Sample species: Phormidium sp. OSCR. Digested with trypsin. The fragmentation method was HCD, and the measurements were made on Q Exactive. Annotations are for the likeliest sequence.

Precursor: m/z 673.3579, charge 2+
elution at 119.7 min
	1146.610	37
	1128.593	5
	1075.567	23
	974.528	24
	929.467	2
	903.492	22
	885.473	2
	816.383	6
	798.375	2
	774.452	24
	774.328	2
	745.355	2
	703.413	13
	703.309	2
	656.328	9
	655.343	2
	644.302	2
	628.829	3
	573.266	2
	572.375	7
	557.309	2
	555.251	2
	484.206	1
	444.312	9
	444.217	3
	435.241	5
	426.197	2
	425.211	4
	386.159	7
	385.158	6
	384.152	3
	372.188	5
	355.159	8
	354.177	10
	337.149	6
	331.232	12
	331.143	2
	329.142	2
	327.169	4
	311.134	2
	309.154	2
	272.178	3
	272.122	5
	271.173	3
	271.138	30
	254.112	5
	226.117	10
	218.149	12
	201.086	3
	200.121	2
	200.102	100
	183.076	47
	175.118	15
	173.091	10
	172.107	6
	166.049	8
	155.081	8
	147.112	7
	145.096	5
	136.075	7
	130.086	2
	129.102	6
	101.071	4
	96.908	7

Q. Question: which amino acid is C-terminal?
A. Lysine [K].

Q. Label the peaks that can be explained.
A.
y1 147.112
y2 218.149
y3 331.232
y4 444.312
y5 572.375
y6 703.413
y7 774.452
y8 903.492
y9 974.528
y10 1075.567
y11 1146.610
b2 200.102
b3 271.138
b4 372.188
y1-H2O 129.102
y1-NH3 130.086
y8-H2O 885.473
y11-H2O 1128.593
y12-H2O^2 628.829
b2-NH3 183.076
b3-NH3 254.112
b4-H2O 354.177
b4-NH3 355.159
b5-H2O 425.211
b5-NH3 426.197
a2 172.107
int(AT-CO) 145.096
int(AT-H2O) 155.081
int(AT) 173.091
int(AE) 201.086
int(AEA) 272.122
int(AMQ) 331.143
Q immonium 101.071

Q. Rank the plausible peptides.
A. AQATAEAMQILAK
Est. probability: 99%

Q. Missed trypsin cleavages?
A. Zero.

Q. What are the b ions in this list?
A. b2, b3 and b4.